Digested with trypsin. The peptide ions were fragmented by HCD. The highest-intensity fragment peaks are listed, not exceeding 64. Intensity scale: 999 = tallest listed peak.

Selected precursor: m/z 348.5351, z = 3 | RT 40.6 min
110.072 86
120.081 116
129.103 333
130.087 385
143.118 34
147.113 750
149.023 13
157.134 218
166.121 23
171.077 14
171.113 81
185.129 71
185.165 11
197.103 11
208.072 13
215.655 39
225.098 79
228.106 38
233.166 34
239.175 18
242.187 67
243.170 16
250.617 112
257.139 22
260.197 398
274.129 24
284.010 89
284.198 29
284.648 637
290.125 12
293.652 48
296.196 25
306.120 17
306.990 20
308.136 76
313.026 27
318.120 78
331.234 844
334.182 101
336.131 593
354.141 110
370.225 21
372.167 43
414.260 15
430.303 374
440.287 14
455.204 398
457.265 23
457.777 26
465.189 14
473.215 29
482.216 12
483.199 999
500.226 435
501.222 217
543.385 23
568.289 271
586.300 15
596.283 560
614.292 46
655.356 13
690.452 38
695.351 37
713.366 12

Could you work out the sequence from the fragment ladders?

The precursor at m/z 348.5351 with charge 3+ has a neutral mass of 1042.583 Da.

Here is the y series, read from the C-terminus and starting from water plus a proton (19.018):
y1 147.113: +128.095 = K
y2 260.197: +113.084 = L/I
y3 331.234: +71.037 = A
y4 430.303: +99.069 = V
y5 543.385: +113.082 = L/I
y6 690.452: +147.067 = F
Gap from the last y ion to MH+: 353.14 = a gap, not read here

From a start of one proton (1.007), the b ions read from the N-terminal end:
b ion 354.141: +353.134 = a gap, not read here
b ion 614.292: +260.151 = maybe F + L/I; order not shown
b ion 713.366: +99.074 = V
Last b ion to whole peptide (MH+, less water): 312.21 = tentatively R + R

Result: <353.134>FLVALK, incomplete where a mass is shown. Mass does not tell L from I, so L stands for either.

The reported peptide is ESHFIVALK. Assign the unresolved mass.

ESH accounts for the 353.134 gap (calc. 353.134).
The peptide's calculated mass is 1042.581 Da.

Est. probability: 99%
Assigned peaks: Imm-H (110.072) | Imm-F (120.081) | y1-H2O (129.103) | y1-NH3 (130.087) | int VA-CO (143.118) | y1 (147.113) | int AL-CO (157.134) | y3++ (166.121) | int VA (171.113) | int AL (185.129) | int SH-CO (197.103) | y4++ (215.655) | int SH (225.098) | y2-H2O (242.187) | y2-NH3 (243.170) | y2 (260.197) | int IVA (284.198) | y3 (331.234) | b3-H2O (336.131) | b3 (354.141) | int SHF (372.167) | y7++ (414.260) | y4 (430.303) | y8++ (457.777) | b4-H2O (483.199) | y5 (543.385) | a5 (586.300) | b5-H2O (596.283) | b5 (614.292) | y6 (690.452) | b6-H2O (695.351) | b6 (713.366)